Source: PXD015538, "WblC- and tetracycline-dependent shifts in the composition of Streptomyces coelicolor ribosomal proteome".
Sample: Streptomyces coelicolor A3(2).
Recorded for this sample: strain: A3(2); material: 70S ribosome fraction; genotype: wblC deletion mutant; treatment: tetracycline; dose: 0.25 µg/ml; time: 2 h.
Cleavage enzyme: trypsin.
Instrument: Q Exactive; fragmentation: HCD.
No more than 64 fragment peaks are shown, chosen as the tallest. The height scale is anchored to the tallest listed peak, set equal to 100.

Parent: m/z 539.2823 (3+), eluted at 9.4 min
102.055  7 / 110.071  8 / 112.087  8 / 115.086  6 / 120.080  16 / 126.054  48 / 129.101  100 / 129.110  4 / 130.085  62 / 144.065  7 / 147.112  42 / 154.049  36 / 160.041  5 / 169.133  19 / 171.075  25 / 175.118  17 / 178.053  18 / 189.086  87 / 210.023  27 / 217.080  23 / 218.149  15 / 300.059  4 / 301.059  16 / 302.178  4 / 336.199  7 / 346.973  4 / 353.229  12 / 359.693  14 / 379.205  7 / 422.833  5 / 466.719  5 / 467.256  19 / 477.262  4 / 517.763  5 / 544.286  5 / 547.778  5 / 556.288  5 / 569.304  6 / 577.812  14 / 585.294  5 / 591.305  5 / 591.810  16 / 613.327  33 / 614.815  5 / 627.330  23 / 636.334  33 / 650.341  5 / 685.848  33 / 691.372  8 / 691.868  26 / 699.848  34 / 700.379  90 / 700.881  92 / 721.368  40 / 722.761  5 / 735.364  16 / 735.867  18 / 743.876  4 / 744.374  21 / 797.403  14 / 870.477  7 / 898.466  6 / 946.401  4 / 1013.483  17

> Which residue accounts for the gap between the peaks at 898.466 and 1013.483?
Gap 115.017: aspartate (D), residue mass 115.027.

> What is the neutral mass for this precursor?
In daltons, 1614.825, from (m/z − 1.00728) × 3.

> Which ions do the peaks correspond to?
102.055 (immonium E) | 112.087 (immonium R-NH3) | 129.101 (y1-H2O) | 130.085 (y1-NH3) | 147.112 (y1) | 189.086 (a2) | 217.080 (b2) | 218.149 (y2) | 302.178 (y6 2+) | 353.229 (internal PVR) | 359.693 (y7 2+) | 467.256 (y13 3+) | 569.304 (b5) | 585.294 (b10 2+) | 691.372 (y13-H2O 2+) | 691.868 (y13-NH3 2+) | 699.848 (b13 2+) | 700.379 (y13 2+) | 700.881 (y13 2+ M+1) | 735.364 (b14 2+) | 735.867 (b14 2+ M+1) | 898.466 (b8) | 1013.483 (b9)

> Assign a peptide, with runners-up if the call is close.
SEPVRVTEDRSAAAK (confidence 0.99)